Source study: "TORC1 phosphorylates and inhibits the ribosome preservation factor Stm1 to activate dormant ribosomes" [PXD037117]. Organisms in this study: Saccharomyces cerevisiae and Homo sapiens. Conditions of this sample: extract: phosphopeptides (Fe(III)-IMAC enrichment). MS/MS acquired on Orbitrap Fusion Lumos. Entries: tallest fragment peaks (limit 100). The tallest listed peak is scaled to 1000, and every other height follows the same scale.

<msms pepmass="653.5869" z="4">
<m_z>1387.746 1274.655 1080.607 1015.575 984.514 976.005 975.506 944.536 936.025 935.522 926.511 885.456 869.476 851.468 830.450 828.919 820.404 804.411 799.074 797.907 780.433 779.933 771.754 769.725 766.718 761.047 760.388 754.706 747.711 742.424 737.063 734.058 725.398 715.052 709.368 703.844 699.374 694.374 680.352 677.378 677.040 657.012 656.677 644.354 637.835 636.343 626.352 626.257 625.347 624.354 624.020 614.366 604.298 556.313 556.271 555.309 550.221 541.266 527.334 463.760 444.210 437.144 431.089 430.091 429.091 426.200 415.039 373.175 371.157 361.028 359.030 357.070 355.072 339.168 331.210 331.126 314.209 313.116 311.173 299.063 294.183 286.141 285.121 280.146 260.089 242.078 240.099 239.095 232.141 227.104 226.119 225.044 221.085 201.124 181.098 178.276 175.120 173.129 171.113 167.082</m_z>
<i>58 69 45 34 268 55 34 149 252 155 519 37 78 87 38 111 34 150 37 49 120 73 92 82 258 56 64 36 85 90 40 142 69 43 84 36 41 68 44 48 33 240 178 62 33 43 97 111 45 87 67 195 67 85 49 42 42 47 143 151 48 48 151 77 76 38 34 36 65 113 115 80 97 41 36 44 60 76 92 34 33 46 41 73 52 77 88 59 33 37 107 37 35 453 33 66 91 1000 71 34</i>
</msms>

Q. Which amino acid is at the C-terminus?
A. R, arginine.

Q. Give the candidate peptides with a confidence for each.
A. SLLGDSAPTLHLNKGT(+79.97)PSQSPVVGR
ID confidence: 99%

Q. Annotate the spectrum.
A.
171.113 → internal LG
173.129 → a2
175.120 → y1
201.124 → b2
232.141 → y2
242.078 → internal GDS-H2O
260.089 → internal GDS
286.141 → internal LGD
314.209 → b3
331.126 → internal GDSA
331.210 → y3
371.157 → internal DSAP
373.175 → internal LGDS
463.760 → y9 2+
527.334 → y5
614.366 → y6
656.677 → y18 3+
657.012 → y18 3+ isotope
680.352 → y19 3+
703.844 → y13 2+
709.368 → y20 3+
725.398 → y7-NH3
742.424 → y7
747.711 → y21 3+
760.388 → y14 2+
761.047 → b22 3+
766.718 → y22 3+
779.933 → y15-H3PO4 2+
780.433 → y15-H3PO4 2+ isotope
804.411 → y23 3+
820.404 → y15-NH3 2+
828.919 → y15 2+
885.456 → y16 2+
926.511 → y9
935.522 → y18-H3PO4 2+
936.025 → y18-H3PO4 2+ isotope
975.506 → y18-H2O 2+
976.005 → y18-NH3 2+
984.514 → y18 2+